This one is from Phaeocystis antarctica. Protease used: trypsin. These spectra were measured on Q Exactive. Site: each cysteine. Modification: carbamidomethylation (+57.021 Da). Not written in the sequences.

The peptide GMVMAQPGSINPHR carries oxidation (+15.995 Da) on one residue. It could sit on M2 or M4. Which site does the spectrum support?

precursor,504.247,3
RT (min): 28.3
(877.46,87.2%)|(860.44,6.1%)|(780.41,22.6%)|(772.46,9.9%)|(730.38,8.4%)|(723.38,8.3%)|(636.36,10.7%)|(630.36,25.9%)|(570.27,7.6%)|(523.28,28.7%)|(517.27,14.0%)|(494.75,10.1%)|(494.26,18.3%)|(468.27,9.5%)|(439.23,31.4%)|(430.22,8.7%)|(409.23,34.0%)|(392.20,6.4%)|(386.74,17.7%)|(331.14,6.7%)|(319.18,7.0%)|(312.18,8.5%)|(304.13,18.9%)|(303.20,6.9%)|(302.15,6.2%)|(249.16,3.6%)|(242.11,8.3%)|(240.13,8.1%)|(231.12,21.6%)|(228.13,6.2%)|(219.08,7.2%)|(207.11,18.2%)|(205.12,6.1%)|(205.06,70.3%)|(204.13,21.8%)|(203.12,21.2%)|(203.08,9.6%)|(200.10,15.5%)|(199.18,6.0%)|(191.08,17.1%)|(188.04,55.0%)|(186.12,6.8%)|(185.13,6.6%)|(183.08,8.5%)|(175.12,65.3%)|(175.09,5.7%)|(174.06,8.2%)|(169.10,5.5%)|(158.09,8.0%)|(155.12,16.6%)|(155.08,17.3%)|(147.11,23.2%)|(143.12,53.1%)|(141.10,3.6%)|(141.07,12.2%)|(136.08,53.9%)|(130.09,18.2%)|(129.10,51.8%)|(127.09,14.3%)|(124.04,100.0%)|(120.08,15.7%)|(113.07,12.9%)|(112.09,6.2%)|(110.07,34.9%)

Result: site M2, GM(ox)VMAQPGSINPHR. Supporting ion data: b2 at 205.06 and b3 at 304.13. Fit: M2, not M4.

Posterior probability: 99%
Labelled peaks: 110.07 is immonium H, 112.09 is immonium R-NH3, 141.07 is b2-CH4SO, 158.09 is y1-NH3, 175.12 is y1, 205.06 is b2, 205.12 is y3++, 240.13 is b3-CH4SO, 242.11 is PGS internal, 302.15 is VMA internal, 304.13 is b3, 312.18 is y2, 331.14 is MAQ internal, 392.20 is y3-NH3, 409.23 is y3, 439.23 is y8++, 494.26 is y9-H2O++, 494.75 is y9-NH3++, 523.28 is y4, 570.27 is b6-CH4SO, 636.36 is y5, 723.38 is y6, 780.41 is y7, 860.44 is y8-NH3, 877.46 is y8